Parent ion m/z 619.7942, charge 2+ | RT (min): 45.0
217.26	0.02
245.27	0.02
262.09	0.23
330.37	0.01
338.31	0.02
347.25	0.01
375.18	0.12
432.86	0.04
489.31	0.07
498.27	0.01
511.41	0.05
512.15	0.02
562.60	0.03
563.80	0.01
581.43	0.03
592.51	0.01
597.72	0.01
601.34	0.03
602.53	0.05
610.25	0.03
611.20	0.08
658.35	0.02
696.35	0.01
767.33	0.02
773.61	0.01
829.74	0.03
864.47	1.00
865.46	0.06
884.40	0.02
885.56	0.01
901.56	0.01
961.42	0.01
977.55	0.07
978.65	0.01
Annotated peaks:
mz,ion
245.27,b2-NH3
262.09,b2
375.18,b3
432.86,y7++
489.31,y8++
581.43,y4
767.33,y6
864.47,y7
865.46,y7 isotope
884.40,b8-NH3
885.56,b8-NH3 isotope
977.55,y8
978.65,y8 isotope
Sequence: FNIPADNEYR [almost certain]
Modified residues: none | Molecular formula: C55H79N15O18 | Calculated monoisotopic mass: 1237.5728 Da | Explained intensity: 78% | Backbone bonds with an ion: 4 of 9

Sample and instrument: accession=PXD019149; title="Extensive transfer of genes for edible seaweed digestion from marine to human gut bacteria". The origin of the sample is Bacteroides thetaiotaomicron. Sample conditions: strain: 3731. Peptides were produced with trypsin as the protease. MS instrument: LTQ Orbitrap Classic | fragmentation: CID. Fragment m/z values are accurate only to about 0.5.